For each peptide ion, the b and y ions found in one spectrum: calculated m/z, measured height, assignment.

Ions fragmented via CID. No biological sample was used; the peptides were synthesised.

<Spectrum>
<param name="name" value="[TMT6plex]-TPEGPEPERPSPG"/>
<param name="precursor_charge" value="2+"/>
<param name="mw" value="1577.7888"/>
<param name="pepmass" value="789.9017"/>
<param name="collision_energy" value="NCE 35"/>
<moz>331.218 357.177 513.278 557.313 611.817 614.335 624.796 660.343 703.859 711.387 739.373 752.386 840.430 868.416 965.469 1022.490 1066.525 1151.533 1222.627 1248.585 1406.711</moz>
<height>33 2 19 35 30 9 10 1 15 2 66 3 53 2 14 62 15 3 3 100 1</height>
<assignment>"b1" "y4" "y5" "b3" "b9++" "b4" "y12++" "b10++" "b11++" "b5" "y7" "b12++" "b6" "y8" "y9" "y10" "b8" "y11" "b9" "y12" "b11"</assignment>
</Spectrum>

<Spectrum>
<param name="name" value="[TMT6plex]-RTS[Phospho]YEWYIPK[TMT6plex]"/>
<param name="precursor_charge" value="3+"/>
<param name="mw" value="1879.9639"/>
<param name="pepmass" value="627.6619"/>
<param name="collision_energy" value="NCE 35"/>
<moz>376.276 473.328 532.803 566.755 586.413 648.287 704.829 749.476 817.381 935.555 946.423 1064.598</moz>
<height>8 100 16 18 14 55 80 12 1 8 2 2</height>
<assignment>"y1" "y2" "y6++" "b6++" "y3" "b7++" "b8++" "y4" "b4" "y5" "b5" "y6"</assignment>
</Spectrum>

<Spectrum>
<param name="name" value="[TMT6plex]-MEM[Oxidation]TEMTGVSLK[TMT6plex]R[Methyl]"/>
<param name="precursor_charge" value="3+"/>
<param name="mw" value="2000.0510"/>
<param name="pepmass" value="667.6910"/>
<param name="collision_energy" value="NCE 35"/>
<moz>189.135 273.700 330.242 361.211 373.758 423.292 451.803 490.253 502.327 546.393 567.847 632.368 637.289 659.477 682.892 738.336 746.509 756.410 820.931 845.577 867.379 902.598 906.969 998.419 1003.646 1099.467 1156.489 1255.557 1342.589</moz>
<height>4 4 9 20 8 7 19 44 17 13 44 100 37 12 6 4 19 28 34 7 24 11 42 7 7 4 13 2 1</height>
<assignment>"y1" "y2++" "y3++" "b1" "y4++" "y5++" "y6++" "b2" "y7++" "y2" "y8++" "y9++" "b3" "y3" "y10++" "b4" "y4" "y11++" "y12++" "y5" "b5" "y6" "b12++" "b6" "y7" "b7" "b8" "b9" "b10"</assignment>
</Spectrum>

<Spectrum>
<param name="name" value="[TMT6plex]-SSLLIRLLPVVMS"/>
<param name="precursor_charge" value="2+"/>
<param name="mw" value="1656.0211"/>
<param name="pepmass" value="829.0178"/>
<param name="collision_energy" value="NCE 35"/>
<moz>450.297 506.839 514.320 517.318 532.280 563.381 570.862 611.908 627.404 630.402 645.364 661.442 670.920 710.976 743.486 758.448 776.497 899.588 914.549 1012.672 1027.633 1125.756 1140.717 1321.877 1340.833 1420.945</moz>
<height>6 2 4 6 4 12 6 16 6 6 2 32 8 86 10 10 100 6 4 6 6 18 6 4 6 6</height>
<assignment>"b6++" "b7++" "y9++" "b3" "y5" "b8++" "y10++" "b9++" "y11++" "b4" "y6" "b10++" "y12++" "b11++" "b5" "y7" "b12++" "b6" "y8" "b7" "y9" "b8" "y10" "b10" "y12" "b11"</assignment>
</Spectrum>

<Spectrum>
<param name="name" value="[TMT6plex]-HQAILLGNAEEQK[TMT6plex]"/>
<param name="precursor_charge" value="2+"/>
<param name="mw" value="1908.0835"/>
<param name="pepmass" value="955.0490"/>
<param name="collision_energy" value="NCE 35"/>
<moz>367.229 376.276 474.253 495.288 502.764 504.334 538.824 559.306 566.325 615.848 633.377 679.409 707.909 762.419 767.415 771.938 792.493 833.457 905.577 947.500 962.598 1004.521 1076.641 1117.605 1147.678 1230.689 1276.721 1343.773 1405.764 1414.810 1533.822 1542.869</moz>
<height>21 19 3 30 4 16 3 3 53 2 19 66 4 12 1 1 65 18 73 19 6 100 15 55 8 63 15 22 7 29 8 18</height>
<assignment>"b1" "y1" "y6++" "b2" "y7++" "y2" "b8++" "y8++" "b3" "y9++" "y3" "b4" "y11++" "y4" "b12++" "y12++" "b5" "y5" "b6" "y6" "b7" "y7" "b8" "y8" "b9" "y9" "b10" "y10" "b11" "y11" "b12" "y12"</assignment>
</Spectrum>

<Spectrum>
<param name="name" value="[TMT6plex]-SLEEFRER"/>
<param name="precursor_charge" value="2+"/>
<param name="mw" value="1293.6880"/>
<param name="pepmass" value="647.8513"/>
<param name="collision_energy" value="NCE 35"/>
<moz>304.162 317.202 430.286 433.212 460.263 489.754 496.274 559.329 560.795 607.331 688.371 736.374 835.440 865.416 978.500 991.541 1120.584</moz>
<height>7 7 8 6 4 3 11 46 52 38 67 22 8 5 5 17 100</height>
<assignment>"y2" "b1" "b2" "y6++" "y3" "y7++" "b6++" "b3" "b7++" "y4" "b4" "y5" "b5" "y6" "y7" "b6" "b7"</assignment>
</Spectrum>